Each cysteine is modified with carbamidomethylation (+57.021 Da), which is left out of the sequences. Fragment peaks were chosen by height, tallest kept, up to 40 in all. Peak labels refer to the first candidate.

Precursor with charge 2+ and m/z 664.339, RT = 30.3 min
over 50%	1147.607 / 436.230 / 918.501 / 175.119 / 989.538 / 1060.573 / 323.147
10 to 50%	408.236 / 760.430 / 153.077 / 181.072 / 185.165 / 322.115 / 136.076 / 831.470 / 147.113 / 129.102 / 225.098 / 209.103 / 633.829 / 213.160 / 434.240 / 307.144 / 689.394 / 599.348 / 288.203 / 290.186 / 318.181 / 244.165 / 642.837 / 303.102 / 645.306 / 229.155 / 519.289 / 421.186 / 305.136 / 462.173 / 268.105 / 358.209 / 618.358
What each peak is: 153.077: a1; 175.119: y1; 181.072: b1; 268.105: b2; 519.289: y5; 618.358: y6; 689.394: y7; 760.430: y8; 831.470: y9; 918.501: y10; 989.538: y11; 1060.573: y12; 1147.607: y13
Best match: (carb)-HSAASAAAVAVSSR (confident)
Mods: carbamylation on the N-terminus | Elemental formula: C53H90N20O20 | Calculated mass: 1326.6640 Da | Protein match: Dedicator of cytokinesis protein 10 (DOCK10, Q96BY6) | Organism: Homo sapiens | Precursor neutral mass: 1326.663 Da

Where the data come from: Sample species: Homo sapiens. Conditions of this sample: clinical group: histologically normal; time: adult; material: CD4+ T cells; extract: basic reversed-phase peptide fractionation; method: basic reversed-phase fractionation, LTQ Orbitrap Elite; fraction: 15. Peptides were produced with trypsin as the protease. Fragmented using HCD.